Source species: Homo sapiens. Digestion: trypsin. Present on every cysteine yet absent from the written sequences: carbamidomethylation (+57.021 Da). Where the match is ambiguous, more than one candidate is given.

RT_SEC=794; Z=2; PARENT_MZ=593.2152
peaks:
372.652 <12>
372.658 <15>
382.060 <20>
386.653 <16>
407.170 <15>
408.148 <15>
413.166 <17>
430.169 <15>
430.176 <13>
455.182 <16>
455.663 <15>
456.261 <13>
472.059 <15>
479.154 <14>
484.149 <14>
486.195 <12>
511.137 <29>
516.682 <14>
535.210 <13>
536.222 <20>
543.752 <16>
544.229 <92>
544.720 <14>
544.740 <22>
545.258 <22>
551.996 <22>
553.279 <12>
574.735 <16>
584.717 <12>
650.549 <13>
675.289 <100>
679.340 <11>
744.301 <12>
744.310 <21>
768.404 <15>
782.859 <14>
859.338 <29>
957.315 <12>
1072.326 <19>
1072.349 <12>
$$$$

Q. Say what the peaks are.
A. 675.29: y5 | 957.32: y7 | 479.15: y7(2+) | 1072.35: y8 | 511.14: b4 | 744.31: y6-H3PO4 | 372.66: y6-H3PO4(2+) | 859.34: y7-H3PO4 | 430.17: y7-H3PO4(2+) | 413.17: b4-H3PO4 | 544.23: parent-H3PO4(2+)

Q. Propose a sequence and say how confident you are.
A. LDDS(ph)PDQCR
Chance of being right: 99%

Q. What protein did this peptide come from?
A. Ankyrin-3 (ANK3, Q12955), residues 4226 to 4234.